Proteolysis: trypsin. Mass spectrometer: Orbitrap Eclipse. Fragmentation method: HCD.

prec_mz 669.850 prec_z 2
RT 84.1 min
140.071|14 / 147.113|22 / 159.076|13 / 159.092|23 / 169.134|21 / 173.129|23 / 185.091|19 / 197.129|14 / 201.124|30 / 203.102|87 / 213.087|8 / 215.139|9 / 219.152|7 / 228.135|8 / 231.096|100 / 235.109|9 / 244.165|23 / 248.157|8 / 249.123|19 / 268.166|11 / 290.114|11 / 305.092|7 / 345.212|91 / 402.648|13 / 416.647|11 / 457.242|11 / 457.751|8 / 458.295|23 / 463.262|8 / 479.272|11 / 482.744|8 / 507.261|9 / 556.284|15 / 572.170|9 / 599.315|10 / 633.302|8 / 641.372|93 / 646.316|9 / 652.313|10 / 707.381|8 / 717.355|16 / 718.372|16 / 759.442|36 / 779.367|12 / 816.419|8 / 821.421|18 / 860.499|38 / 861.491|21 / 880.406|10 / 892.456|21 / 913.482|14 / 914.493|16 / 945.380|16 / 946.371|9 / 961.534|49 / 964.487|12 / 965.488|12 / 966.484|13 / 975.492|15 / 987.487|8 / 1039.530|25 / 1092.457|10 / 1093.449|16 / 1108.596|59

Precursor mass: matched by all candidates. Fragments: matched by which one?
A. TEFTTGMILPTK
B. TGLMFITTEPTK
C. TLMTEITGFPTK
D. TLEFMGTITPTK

TEFTTGMILPTK, option A.

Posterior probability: 99%
Fragment ions:
147.113	y1
248.157	y2
345.212	y3
458.295	y4
759.442	y7
860.499	y8
961.534	y9
1108.596	y10
231.096	b2
213.087	b2-H2O
203.102	a2
290.114	TGM internal
Likely interfering peptide: C[Carbamidomethyl]C[Carbamidomethyl]NHPYLFPVAAMEAPK, 3+, precursor 668.97. Ions: y2 244.165, b4 572.170, y6 646.316, y7 717.355, y8 816.419, y9 913.482